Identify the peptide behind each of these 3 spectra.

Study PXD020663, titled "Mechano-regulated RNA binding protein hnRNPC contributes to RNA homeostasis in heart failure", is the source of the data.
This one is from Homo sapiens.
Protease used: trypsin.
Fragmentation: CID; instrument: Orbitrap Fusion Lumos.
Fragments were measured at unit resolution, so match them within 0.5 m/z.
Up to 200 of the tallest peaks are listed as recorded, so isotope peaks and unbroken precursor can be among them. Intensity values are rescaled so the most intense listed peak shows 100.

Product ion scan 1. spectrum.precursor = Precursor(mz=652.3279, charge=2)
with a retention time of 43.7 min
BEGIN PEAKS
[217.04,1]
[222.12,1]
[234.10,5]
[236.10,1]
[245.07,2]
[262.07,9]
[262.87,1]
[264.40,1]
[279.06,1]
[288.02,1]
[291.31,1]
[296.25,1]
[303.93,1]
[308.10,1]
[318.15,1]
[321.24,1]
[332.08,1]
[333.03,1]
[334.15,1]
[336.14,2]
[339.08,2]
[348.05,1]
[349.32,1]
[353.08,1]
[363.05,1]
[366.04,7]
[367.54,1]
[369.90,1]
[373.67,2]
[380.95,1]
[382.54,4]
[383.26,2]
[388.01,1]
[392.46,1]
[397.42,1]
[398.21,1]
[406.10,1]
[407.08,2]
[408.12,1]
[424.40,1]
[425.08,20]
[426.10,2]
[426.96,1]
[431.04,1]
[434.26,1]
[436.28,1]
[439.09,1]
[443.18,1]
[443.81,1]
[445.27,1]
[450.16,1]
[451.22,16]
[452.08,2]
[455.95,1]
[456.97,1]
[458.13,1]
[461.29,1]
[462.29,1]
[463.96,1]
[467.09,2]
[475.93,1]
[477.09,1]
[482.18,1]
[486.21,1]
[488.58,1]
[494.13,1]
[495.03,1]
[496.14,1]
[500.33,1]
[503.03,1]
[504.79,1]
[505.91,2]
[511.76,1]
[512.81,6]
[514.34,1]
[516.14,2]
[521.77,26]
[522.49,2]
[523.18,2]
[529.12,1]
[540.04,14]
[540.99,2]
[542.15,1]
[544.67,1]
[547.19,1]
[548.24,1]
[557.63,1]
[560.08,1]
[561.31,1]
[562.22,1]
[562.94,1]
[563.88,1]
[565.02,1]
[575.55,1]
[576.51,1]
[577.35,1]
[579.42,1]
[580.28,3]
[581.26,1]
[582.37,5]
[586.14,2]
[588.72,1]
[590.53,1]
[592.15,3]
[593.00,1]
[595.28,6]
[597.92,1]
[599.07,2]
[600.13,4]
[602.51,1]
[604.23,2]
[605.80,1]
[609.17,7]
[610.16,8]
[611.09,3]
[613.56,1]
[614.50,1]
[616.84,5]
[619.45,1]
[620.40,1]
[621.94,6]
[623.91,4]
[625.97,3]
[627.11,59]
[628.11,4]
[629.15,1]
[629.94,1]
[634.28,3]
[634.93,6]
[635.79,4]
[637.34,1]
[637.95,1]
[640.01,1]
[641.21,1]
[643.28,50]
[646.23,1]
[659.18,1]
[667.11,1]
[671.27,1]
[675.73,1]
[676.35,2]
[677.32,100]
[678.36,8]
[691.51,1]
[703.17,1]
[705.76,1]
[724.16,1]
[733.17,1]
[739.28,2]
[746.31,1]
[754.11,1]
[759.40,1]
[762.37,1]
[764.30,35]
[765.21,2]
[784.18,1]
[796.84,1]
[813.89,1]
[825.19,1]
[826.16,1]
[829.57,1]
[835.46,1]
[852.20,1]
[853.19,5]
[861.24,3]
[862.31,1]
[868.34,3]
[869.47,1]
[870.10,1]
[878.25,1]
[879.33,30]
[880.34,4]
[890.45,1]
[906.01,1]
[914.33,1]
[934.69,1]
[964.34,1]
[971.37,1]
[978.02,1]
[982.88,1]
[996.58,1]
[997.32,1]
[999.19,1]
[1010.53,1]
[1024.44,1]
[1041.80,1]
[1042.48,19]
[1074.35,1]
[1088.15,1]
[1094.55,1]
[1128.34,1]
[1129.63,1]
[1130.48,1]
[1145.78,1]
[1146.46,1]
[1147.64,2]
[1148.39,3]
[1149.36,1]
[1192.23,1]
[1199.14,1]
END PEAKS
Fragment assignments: 451.22 -> y1 +K(+304.21), 580.28 -> y2 +E, 677.32 -> y3 +P, 764.30 -> y4 +S, 382.54 -> y4^2+, 879.33 -> y5 +D, 1042.48 -> y6 +Y, 521.77 -> y6^2+, 595.28 -> y7^2+ +F, 262.07 -> b2 +NF, 425.08 -> b3 +Y, 540.04 -> b4 +D, 627.11 -> b5 +S, 853.19 -> b7 +PE, 609.17 -> b5-H2O, 610.16 -> b5-NH3, 234.10 -> a2, 643.28 -> parent-H2O^2+, 426.10 -> b3 M+1, 452.08 -> y1 M+1, 540.99 -> b4 M+1, 581.26 -> y2 M+1, 611.09 -> b5-NH3 M+1, 628.11 -> b5 M+1, 678.36 -> y3 M+1, 765.21 -> y4 M+1, 880.34 -> y5 M+1
Assignment: NFYDSPEK(+304.21)
Certainty: 0.99
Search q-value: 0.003 | Organism: Homo sapiens

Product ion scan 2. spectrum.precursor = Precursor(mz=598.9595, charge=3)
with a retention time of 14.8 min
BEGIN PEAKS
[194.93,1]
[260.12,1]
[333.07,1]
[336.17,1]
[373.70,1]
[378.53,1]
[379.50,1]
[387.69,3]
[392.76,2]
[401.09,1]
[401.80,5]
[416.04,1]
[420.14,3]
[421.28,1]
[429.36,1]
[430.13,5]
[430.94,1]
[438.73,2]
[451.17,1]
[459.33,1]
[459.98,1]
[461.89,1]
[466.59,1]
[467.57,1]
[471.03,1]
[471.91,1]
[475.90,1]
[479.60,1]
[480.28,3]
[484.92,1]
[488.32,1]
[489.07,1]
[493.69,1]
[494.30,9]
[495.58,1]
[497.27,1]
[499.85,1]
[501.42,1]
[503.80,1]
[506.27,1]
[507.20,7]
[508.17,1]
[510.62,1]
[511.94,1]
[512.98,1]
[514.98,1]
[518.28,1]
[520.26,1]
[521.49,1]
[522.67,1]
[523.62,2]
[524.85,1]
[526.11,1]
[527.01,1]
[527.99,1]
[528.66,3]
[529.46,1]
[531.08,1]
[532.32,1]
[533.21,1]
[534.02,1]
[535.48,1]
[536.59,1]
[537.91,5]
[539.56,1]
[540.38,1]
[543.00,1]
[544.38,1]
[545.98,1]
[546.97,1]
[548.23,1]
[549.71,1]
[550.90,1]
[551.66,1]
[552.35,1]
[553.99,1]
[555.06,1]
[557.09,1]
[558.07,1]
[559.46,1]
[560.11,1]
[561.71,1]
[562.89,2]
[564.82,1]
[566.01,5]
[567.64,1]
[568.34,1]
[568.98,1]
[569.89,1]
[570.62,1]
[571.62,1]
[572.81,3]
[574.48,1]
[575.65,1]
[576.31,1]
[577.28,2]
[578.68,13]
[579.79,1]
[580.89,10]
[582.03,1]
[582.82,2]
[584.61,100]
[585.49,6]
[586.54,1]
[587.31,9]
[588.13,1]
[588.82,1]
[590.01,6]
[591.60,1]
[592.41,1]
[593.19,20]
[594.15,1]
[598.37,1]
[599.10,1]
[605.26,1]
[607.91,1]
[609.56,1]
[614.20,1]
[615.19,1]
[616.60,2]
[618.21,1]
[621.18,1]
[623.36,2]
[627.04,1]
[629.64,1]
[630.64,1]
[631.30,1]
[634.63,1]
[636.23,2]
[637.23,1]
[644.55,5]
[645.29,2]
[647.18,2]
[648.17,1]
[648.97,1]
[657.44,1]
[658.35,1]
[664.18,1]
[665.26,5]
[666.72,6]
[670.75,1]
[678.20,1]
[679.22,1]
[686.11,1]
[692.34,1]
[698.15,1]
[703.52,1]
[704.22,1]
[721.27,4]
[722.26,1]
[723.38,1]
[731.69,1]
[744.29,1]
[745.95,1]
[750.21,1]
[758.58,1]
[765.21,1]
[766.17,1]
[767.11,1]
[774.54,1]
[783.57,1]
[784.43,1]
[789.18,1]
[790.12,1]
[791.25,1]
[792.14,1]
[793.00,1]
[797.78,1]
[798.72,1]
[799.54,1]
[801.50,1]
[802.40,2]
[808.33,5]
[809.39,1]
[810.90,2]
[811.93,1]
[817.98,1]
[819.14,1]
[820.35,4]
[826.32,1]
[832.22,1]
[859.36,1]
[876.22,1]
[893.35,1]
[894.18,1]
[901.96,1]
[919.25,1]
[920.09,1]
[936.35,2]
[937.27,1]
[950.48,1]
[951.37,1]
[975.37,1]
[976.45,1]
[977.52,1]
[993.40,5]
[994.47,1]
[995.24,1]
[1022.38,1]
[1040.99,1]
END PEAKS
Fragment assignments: 420.14 -> y4, 721.27 -> y7 +GSR(+0.98), 808.33 -> y8 +S, 993.40 -> y10 +GQ, 507.20 -> b2 +(+304.21)-SD, 665.26 -> b4 +AS, 802.40 -> b5 +H, 401.80 -> b5^2+, 494.30 -> b7^2+ +GQ, 537.91 -> b8^2+ +S, 810.90 -> b14^2+, 528.66 -> b8-H2O^2+, 593.19 -> parent-H2O^3+, 421.28 -> y4 M+1, 508.17 -> b2 M+1, 722.26 -> y7 M+1, 809.39 -> y8 M+1, 994.47 -> y10 M+1
Assignment: (+304.21)-SDASHGQSGSR(+0.98)SASR
Certainty: 0.90
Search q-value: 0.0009 | Organism: Homo sapiens

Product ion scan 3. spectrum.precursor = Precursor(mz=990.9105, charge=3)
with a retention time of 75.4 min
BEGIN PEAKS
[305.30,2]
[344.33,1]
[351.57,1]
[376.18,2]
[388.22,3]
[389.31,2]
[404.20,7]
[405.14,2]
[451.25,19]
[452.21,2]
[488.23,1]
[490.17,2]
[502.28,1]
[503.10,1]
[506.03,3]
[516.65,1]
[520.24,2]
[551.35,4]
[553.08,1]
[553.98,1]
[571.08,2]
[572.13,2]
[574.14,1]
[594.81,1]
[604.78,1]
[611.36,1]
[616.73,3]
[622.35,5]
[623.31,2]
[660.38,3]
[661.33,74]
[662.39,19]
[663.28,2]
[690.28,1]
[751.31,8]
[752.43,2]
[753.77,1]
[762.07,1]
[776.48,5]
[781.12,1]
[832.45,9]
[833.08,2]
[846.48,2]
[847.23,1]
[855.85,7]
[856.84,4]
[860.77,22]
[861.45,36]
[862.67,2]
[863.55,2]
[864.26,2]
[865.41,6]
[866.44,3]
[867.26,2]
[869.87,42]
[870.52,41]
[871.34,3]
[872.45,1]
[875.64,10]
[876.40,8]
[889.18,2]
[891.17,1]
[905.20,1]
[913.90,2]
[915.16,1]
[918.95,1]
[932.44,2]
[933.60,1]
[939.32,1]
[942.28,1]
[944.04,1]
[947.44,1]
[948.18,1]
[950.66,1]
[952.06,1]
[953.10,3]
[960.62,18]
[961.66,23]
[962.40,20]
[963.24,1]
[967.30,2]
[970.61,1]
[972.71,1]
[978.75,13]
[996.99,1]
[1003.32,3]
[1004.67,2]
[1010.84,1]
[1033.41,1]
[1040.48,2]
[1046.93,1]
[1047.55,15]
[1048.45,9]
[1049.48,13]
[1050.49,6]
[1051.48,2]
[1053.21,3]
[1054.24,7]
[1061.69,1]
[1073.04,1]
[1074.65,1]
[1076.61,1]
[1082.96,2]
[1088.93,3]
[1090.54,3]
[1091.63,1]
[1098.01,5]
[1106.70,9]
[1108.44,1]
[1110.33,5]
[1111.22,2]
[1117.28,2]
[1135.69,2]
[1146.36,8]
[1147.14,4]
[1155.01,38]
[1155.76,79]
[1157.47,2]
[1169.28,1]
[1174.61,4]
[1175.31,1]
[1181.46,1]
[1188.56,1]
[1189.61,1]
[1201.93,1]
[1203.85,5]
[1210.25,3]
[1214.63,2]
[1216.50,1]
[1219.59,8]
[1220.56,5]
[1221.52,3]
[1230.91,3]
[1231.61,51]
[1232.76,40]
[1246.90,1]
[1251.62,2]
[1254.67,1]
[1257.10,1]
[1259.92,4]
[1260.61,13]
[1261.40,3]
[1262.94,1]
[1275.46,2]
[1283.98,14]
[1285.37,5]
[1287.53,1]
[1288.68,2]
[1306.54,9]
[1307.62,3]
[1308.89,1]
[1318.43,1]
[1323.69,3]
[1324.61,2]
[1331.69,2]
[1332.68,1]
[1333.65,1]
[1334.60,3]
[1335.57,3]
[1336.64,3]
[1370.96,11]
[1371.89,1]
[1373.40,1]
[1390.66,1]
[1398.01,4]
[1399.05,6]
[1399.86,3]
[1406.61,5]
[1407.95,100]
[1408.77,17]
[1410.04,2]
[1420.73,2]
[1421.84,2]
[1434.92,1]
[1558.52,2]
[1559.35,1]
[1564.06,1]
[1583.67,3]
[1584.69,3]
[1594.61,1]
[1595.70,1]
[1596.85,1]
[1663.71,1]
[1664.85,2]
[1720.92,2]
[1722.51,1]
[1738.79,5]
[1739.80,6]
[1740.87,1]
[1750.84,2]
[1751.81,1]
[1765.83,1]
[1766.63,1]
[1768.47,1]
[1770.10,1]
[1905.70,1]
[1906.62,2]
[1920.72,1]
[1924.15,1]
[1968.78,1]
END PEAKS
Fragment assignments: 451.25 -> y1 +K(+304.21), 661.33 -> y3 +PI, 776.48 -> y4 +D, 1047.55 -> y7 +PSS, 1231.61 -> y9 +PS, 832.45 -> y10^2+ +K(+304.21), 1750.84 -> y11 +S, 1053.21 -> y15^2+, 1110.33 -> y16^2+ +N, 1174.61 -> y17^2+ +E, 1210.25 -> y18^2+ +A, 1283.98 -> y19^2+ +F, 404.20 -> b1 +(+304.21)-V, 551.35 -> b2 +F, 622.35 -> b3 +A, 751.31 -> b4 +E, 865.41 -> b5 +N, 1049.48 -> b7 +LA, 1106.70 -> b8 +G, 1219.59 -> b9 +L, 1306.54 -> b10 +S, 869.87 -> b11^2+ +K(+304.21), 962.40 -> b13^2+ +PS, 1054.24 -> b15^2+ +PS, 1155.01 -> b17^2+ +SD, 1260.61 -> b19^2+ +PI, 1214.63 -> y9-NH3, 1720.92 -> b11-H2O, 1146.36 -> b17-H2O^2+, 861.45 -> b11-H2O^2+ or b11-NH3^2+, 960.62 -> b6-H2O or y13^2+, 405.14 -> b1 M+1, 452.21 -> y1 M+1, 623.31 -> b3 M+1, 662.39 -> y3 M+1, 752.43 -> b4 M+1, 866.44 -> b5 M+1, 1048.45 -> y7 M+1, 1050.49 -> b7 M+1, 1220.56 -> b9 M+1, 1232.76 -> y9 M+1, 1307.62 -> b10 M+1, 1751.81 -> y11 M+1
Assignment: (+304.21)-VFAENLAGLSK(+304.21)PSPSSDPIK(+304.21) at M+1
Certainty: 0.99
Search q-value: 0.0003 | Organism: Homo sapiens